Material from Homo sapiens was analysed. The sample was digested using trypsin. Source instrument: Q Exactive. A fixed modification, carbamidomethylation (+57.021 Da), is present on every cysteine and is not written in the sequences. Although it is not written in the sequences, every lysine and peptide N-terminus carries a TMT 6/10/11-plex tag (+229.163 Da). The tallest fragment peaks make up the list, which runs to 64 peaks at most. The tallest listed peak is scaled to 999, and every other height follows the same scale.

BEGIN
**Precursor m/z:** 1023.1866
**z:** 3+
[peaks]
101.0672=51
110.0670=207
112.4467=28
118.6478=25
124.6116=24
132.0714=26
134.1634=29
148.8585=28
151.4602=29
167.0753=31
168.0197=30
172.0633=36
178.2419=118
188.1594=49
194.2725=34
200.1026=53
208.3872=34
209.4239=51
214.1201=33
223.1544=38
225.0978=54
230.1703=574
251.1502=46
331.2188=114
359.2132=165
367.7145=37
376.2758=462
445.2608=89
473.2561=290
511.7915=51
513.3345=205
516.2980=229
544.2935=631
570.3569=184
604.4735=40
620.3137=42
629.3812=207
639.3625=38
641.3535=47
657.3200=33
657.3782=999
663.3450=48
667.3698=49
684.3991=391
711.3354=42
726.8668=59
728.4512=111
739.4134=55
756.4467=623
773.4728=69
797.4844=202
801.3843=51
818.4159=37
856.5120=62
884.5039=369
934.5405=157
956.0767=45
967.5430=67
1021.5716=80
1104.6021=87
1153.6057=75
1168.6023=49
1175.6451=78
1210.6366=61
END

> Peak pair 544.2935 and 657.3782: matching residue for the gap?
The peaks are 113.0847 apart, matching leucine or isoleucine (L/I) with residue mass 113.0841.

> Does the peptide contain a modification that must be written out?
Yes; oxidation on M7 and oxidation on M17.

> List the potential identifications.
ENALVQM[+15.9949]ADGNQAQLAM[+15.9949]SHLNGHK
How sure: 99%

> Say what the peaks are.
200.1026 -> int QA | 223.1544 -> int HL-CO | 225.0978 -> int SH | 230.1703 -> cleaved tag | 251.1502 -> int HL | 331.2188 -> a1+ | 359.2132 -> b1+ | 376.2758 -> y1+ | 445.2608 -> a2+ | 473.2561 -> b2+ | 513.3345 -> y2+ | 516.2980 -> a3+ | 544.2935 -> b3+ | 570.3569 -> y3+ | 629.3812 -> a4+ | 639.3625 -> b4-H2O+ | 657.3782 -> b4+ | 667.3698 -> y4-NH3+ | 684.3991 -> y4+ | 728.4512 -> a5+ | 739.4134 -> b5-NH3+ | 756.4467 -> b5+ | 797.4844 -> y5+ | 856.5120 -> a6+ | 884.5039 -> b6+ | 934.5405 -> y6+ | 967.5430 -> b7-CH4SO+ | 1021.5716 -> y7+ | 1153.6057 -> b9-CH4SO+ | 1168.6023 -> y8+ | 1175.6451 -> y9-CH4SO+